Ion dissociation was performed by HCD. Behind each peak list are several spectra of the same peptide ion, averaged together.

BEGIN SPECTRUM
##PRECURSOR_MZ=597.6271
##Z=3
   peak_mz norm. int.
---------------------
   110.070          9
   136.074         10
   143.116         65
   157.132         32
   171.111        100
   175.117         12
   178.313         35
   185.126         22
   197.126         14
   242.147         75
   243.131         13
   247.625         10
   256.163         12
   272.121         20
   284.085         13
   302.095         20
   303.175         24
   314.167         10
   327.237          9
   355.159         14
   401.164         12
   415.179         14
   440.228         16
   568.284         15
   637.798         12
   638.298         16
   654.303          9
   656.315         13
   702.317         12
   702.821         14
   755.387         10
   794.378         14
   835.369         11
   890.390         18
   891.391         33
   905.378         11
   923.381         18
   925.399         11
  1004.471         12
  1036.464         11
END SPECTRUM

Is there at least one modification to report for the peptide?
Yes. Modification(s): trioxidation on Y12.

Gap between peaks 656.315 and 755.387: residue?
The gap equals 99.072 and corresponds to valine (V), which has a residue mass of 99.068.

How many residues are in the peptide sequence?
17 residues in total.

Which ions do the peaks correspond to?
175.117 = y(1) +R, 303.175 = y(3) +GA, 440.228 = y(4) +H, 568.284 = y(5) +Q, 923.381 = y(8) +GSY(+47.98), 1036.464 = y(9) +L, 654.303 = y(12)^2+ +GDV, 171.111 = b(2) +VA, 242.147 = b(3) +A, 656.315 = b(7), 755.387 = b(8) +V, 905.378 = y(8)-H2O, 638.298 = b(7)-H2O, 143.116 = a(2), 157.132 = internal AL-CO, 185.126 = internal AL, 243.131 = internal LE, 256.163 = internal AAL, 272.121 = internal GDV, 284.085 = internal EGD-H2O, 302.095 = internal EGD, 314.167 = internal ALE, 401.164 = internal EGDV, 415.179 = internal LEGD, 110.070 = imm H, 136.074 = imm Y

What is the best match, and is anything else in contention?
* VAALEGDVLGSY(+47.98)QHGAR (confidence 99%)

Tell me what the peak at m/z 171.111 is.
The peak at m/z 171.111 is b(2): the first 2 residues (VA), charge 1+.